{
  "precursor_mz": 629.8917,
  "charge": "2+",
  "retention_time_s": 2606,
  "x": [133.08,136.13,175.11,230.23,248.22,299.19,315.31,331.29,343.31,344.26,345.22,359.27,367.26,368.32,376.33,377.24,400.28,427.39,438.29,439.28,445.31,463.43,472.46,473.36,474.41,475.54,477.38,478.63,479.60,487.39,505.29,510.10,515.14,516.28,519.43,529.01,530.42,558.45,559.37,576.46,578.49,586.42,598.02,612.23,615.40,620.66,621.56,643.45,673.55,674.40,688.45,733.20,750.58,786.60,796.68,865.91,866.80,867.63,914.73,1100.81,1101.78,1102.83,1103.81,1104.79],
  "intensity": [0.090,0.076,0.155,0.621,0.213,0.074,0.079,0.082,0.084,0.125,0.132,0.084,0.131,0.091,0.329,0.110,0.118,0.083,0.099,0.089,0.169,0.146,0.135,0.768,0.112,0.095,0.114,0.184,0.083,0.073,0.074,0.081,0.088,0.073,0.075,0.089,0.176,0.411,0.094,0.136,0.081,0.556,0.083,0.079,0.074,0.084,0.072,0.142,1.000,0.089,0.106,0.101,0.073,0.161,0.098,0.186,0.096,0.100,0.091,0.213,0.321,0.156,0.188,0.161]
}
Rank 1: (tmt)-TEVNLPK(tmt)
Estimated confidence: 70%
Ions assigned:
b4: 673.55
y2: 473.36
y3: 586.42
y1: 376.33
b5: 786.60
y5^2: 400.28
y2+i: 474.41
y1+i: 377.24
b3: 559.37
b4+i: 674.40
y1-17: 359.27
b1: 331.29

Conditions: The sample derives from Homo sapiens. The proteins were cleaved with trypsin. Fragmentation by HCD; spectra measured on Orbitrap Fusion. Fragments were measured at unit resolution, so match them within 0.5 m/z.